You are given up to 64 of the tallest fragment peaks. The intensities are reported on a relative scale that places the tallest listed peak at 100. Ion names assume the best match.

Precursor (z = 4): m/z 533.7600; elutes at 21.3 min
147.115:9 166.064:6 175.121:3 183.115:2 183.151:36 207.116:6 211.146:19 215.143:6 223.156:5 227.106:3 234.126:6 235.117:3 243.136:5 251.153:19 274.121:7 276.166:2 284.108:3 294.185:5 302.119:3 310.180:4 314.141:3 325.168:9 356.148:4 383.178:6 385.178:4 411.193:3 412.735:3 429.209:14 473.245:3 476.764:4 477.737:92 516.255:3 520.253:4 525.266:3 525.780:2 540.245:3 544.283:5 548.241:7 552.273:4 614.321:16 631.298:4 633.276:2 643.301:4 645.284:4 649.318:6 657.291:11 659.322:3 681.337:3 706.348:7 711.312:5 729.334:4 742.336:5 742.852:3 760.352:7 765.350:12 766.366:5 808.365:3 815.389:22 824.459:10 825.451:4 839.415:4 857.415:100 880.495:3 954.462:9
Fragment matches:
147.12: y1
294.19: y2
552.27: y4
649.32: y5
325.17: y5++
706.35: y6
633.28: b5
657.29: b12++
742.34: b14++
815.39: y15-NH3++
207.12: a2
Top hit: SFNHFDKDHGGALGPEEFK (confidence 80%)
Neutral mass: 2131.011 Da

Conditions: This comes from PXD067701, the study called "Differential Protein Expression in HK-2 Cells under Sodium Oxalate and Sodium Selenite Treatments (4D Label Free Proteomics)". Derived from Homo sapiens. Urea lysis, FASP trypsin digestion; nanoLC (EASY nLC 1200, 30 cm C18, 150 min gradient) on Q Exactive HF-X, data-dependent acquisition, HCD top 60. Experimental condition: strain: HK-2; material: cells. Protein cleavage by trypsin. Peptide fragmentation: HCD.